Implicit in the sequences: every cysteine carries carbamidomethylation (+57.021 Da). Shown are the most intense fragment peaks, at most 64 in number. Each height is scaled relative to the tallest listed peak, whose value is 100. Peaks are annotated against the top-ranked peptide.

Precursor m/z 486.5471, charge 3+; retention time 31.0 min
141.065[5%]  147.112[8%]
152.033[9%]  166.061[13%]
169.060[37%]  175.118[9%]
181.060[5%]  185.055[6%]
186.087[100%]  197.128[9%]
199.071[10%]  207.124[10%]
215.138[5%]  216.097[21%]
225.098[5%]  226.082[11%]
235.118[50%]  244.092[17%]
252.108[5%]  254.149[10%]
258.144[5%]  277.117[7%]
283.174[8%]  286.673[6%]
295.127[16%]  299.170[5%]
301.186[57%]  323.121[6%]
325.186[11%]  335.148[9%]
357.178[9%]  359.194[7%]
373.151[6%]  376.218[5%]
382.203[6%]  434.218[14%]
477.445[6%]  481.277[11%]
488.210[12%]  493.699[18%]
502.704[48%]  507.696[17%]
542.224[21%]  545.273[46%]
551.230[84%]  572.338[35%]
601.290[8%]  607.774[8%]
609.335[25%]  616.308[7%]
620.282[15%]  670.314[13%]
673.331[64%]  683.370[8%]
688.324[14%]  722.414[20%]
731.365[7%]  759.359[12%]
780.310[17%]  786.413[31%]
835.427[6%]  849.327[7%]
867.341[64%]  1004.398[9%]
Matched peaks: y1 +R at 175.118, y2 +C at 335.148, y3 +V at 434.218, y5 +GE at 620.282, y6 +C at 780.310, y7 +S at 867.341, y8 +H at 1004.398, y8 2+ at 502.704, y9 2+ +P at 551.230, y10 2+ +I at 607.774, b2 +NE at 244.092, b3 +I at 357.178, y7-H2O at 849.327, y8-H2O 2+ at 493.699, y9-H2O 2+ at 542.224, b2-H2O at 226.082, a2 at 216.097
Candidate peptides:
1. NEIPHSCGEVCR - secure
Elemental formula: C57H92N20O21S2 | Monoisotopic mass: 1456.6187 Da | Precursor mass error: +0.5 ppm | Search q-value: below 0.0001
Apparently also in the isolation window: SREDLSAQPVQTK/3 at m/z 486.92, with y1 at 147.112, y3 at 376.218, b4 at 488.210, y5 at 572.338, b5 at 601.290, b6 at 688.324, b7 at 759.359

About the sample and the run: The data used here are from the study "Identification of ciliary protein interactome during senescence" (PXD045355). In terms of species, the sample is from Homo sapiens. Protein digestion was performed with trypsin. MS used: Q Exactive.